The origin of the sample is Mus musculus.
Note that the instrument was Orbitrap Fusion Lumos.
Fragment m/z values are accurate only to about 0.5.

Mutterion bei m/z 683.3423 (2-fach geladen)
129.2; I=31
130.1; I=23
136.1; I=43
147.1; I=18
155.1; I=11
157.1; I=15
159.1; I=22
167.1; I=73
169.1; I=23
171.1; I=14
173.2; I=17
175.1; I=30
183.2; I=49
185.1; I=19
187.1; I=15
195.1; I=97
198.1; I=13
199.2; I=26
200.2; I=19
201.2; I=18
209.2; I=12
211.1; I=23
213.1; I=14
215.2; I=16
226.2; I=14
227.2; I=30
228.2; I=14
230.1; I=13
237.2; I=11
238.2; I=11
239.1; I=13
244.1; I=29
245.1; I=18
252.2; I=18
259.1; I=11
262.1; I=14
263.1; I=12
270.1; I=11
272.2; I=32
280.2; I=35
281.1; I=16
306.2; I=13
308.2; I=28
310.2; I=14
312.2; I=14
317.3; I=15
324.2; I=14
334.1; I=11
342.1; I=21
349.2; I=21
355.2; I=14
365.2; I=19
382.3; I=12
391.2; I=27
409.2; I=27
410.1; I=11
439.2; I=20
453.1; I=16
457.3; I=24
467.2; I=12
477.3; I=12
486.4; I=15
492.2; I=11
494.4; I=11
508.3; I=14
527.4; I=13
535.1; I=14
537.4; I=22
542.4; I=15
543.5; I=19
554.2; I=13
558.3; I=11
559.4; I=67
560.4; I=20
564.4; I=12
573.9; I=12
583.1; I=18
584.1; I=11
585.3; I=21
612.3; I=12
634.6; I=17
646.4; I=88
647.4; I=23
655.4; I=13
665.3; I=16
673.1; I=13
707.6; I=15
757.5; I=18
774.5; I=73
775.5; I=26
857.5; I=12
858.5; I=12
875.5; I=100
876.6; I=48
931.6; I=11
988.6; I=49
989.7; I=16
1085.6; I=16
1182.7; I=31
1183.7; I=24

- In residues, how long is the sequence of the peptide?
  12 residues.

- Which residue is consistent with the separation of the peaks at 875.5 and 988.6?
  The observed gap, 113.1, agrees with the residue mass of leucine or isoleucine (L/I), 113.1.

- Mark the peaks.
  y1 +R 175.1; y2 +S 262.1; y3 +S 349.2; y5 +PL 559.4; y6 +S 646.4; y7 +Q 774.5; y8 +T 875.5; y9 +L 988.6; y10 +P 1085.6; y10²⁺ 543.5; b2 +LS(+79.97) 281.1; y1-H2O 157.1; y2-H2O 244.1; y7-NH3 757.5; y8-H2O 857.5; y8-NH3 858.5; b2-H3PO4 183.2; b3-H3PO4 280.2; b5-H3PO4 494.4; a5 564.4; prec-H3PO4²⁺ 634.6; y5 iso1 560.4; y6 iso1 647.4; y7 iso1 775.5; y8 iso1 876.6; y9 iso1 989.7

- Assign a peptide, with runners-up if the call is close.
  LS(+79.97)PLTQSPLSSR
Conf.: very high, 99%

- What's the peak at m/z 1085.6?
  The signal at m/z 1085.6 corresponds to y10, namely the last 10 residues (PLTQSPLSSR), charge 1+.

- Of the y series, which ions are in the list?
  y1, y2, y3, y5, y6, y7, y8, y9 and y10.

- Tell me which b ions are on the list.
  b2.